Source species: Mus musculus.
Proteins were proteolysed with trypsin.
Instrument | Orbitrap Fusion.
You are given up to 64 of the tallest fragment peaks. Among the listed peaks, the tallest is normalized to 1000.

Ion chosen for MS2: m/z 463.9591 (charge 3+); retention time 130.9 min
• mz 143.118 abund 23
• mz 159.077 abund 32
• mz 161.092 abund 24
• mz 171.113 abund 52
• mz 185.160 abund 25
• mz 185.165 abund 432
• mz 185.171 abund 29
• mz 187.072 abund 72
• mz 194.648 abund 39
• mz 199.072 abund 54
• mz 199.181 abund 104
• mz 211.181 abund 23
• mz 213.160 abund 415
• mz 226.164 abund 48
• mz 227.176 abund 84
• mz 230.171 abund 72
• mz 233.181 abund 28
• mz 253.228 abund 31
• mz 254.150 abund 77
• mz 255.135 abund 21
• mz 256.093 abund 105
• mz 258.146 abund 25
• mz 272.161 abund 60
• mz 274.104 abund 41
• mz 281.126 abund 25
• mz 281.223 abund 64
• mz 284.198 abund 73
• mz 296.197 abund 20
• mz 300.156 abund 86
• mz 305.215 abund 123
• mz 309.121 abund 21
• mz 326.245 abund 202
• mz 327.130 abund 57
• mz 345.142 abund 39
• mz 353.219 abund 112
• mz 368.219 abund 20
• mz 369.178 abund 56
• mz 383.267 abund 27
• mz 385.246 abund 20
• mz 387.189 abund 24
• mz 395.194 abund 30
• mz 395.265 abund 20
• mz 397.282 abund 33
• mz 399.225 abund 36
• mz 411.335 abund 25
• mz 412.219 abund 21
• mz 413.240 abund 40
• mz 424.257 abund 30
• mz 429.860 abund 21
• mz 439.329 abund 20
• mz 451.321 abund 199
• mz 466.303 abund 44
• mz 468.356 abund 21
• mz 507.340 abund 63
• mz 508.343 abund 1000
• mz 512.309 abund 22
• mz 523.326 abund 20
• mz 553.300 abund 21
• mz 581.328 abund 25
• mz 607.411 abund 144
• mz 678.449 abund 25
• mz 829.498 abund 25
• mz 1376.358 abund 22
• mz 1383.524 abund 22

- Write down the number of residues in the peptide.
  11 residues long.

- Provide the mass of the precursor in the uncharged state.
  1388.855 Da; that is (m/z − 1.00728) times 3.

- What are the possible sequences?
  LVLLGESAVGK(+304.21)
Match probability: 0.99

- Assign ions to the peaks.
  143.118 → internal LG-CO
159.077 → internal SA
171.113 → internal LG
185.165 → a2
187.072 → internal GE
199.181 → internal LL-CO
213.160 → b2
226.164 → y1^2
227.176 → internal LL
256.093 → internal GES-H2O
258.146 → internal SAV
274.104 → internal GES
284.198 → internal LLG
300.156 → internal LGE
305.215 → tag ion
326.245 → b3
345.142 → internal GESA
383.267 → internal VLLG
387.189 → internal LGES
411.335 → a4
413.240 → internal LLGE
439.329 → b4
451.321 → y1
508.343 → y2
607.411 → y3
678.449 → y4

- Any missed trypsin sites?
  None.